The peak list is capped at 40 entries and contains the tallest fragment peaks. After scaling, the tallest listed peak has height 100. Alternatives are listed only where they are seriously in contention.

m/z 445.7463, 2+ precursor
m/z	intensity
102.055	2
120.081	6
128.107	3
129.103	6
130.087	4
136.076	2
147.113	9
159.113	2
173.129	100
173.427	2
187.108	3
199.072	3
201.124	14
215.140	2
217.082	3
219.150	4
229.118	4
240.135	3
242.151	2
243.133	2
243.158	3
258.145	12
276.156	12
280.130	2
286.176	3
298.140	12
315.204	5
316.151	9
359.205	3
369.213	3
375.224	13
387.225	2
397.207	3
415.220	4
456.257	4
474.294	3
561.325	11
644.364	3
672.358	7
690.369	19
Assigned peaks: {"173.129": "a2", "690.369": "y6", "201.124": "b2", "375.224": "y3", "258.145": "y2-H2O", "298.140": "int ESV-H2O", "276.156": "y2", "561.325": "y5", "316.151": "int ESV", "147.113": "y1", "672.358": "y6-H2O", "129.103": "y1-H2O", "229.118": "int VE", "130.087": "y1-NH3", "415.220": "int ESVV", "187.108": "int SV", "199.072": "int ES-H2O", "474.294": "y4", "286.176": "int SVV", "217.082": "int ES", "215.140": "int LE-CO", "102.055": "Imm-E", "159.113": "int SV-CO", "243.133": "int LE"}
Suggested sequence: SLESVVEK (confident, 99%)
Monoisotopic mass: 889.4757 Da | Precursor error: +2.7 ppm | Intensity explained: 84% | Bonds covered: 6 of 7 | Cleavage: one end was not made by the enzyme

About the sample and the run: The sample originates from Arabidopsis thaliana. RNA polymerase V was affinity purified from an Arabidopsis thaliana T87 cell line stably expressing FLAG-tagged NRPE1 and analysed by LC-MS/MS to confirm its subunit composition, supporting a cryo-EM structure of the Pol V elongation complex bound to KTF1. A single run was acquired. Conditions of this sample: strain: T87 cell line; material: cultured cells; genotype: stably expressing 3xFLAG-10xHis-NRPE1 and GFP; extract: anti-FLAG affinity purified Pol V complex; medium: JPL3 medium. Protease used: trypsin. Fragment spectra were generated by HCD and measured on Q Exactive.